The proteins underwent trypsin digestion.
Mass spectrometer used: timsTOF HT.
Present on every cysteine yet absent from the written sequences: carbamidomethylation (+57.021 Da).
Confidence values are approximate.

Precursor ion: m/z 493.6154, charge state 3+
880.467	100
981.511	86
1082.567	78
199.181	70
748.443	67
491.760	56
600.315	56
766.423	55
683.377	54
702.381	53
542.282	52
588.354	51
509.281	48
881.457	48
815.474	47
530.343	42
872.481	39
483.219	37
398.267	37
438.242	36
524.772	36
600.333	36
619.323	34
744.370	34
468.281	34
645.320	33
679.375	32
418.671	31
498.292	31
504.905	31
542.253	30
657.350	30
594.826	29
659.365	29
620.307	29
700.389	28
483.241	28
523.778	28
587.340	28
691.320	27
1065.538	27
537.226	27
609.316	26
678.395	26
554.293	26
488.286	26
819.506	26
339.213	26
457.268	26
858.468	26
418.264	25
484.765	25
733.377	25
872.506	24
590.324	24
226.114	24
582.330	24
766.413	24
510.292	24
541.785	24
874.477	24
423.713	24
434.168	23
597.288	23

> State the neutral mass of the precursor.
Neutral mass: 1477.824 Da; formula: (m/z − 1.00728) × 3.

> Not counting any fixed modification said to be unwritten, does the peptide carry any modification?
None.

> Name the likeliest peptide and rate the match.
IIGITTNGSLAGPHK
Confidence: almost certain

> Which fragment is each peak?
199.181 [a2+], 438.242 [y4+], 509.281 [y5+], 541.785 [y11++], 683.377 [y14++], 766.423 [y8+], 880.467 [y9+], 981.511 [y10+], 1065.538 [y11-NH3+], 1082.567 [y11+]
Apparently also in the isolation window: IGIDVAVNGK (2+), giving 488.286 [y5+], 498.292 [b5+], 702.381 [y7+], 872.481 [y9+]